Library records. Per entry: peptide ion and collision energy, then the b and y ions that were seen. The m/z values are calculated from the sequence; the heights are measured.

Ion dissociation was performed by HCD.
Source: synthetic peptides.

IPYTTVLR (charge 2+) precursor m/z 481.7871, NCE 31
175.119 10 y1
211.144 11 b2
288.203 3 y2
374.207 1 b3
387.271 5 y3
425.245 100 y7(2+)
488.319 20 y4
589.367 84 y5
752.430 85 y6
849.483 52 y7

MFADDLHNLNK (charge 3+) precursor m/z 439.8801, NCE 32
147.113 89 y1
261.156 87 y2
279.116 37 b2
313.174 61 y5(2+)
350.153 7 b3
369.716 51 y6(2+)
374.240 28 y3
427.230 44 y7(2+)
465.180 2 b4
484.743 60 y8(2+)
488.283 98 y4
520.262 100 y9(2+)
580.207 1 b5
593.796 29 y10(2+)
625.342 96 y5
738.426 31 y6
853.453 26 y7
944.393 1 b8
968.480 45 y8
1039.517 21 y9

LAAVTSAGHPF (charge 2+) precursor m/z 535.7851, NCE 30
166.086 30 y1
185.128 76 b2
256.166 88 b3
263.139 17 y2
355.234 9 b4
453.246 6 b10(2+)
457.219 10 y4
528.257 10 y5
615.289 36 y6
716.336 100 y7
815.405 31 y8
886.442 53 y9
905.484 5 b10
957.479 16 y10

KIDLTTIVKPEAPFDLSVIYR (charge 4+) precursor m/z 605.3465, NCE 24
175.119 3 y1
226.137 1 y3(2+)
275.671 4 y4(2+)
319.187 3 y5(2+)
338.182 13 y2
375.729 6 y6(2+)
442.776 1 b8(2+)
451.266 49 y3
469.613 2 b13(3+)
470.297 2 b4
550.335 35 y4
555.303 3 y9(2+)
556.978 5 b15(3+)
571.345 2 b5
594.673 1 b16(3+)
619.871 2 b11(2+)
623.684 6 b17(3+)
637.367 68 y5
655.390 48 b12(2+)
672.393 6 b6
703.916 3 b13(2+)
750.451 9 y6
777.451 12 b14(2+)
785.477 7 b7
834.964 100 b15(2+)
865.478 12 y7
884.545 15 b8
891.506 10 b16(2+)
935.022 7 b17(2+)
984.556 3 b18(2+)
1012.546 2 y8
1309.773 1 b12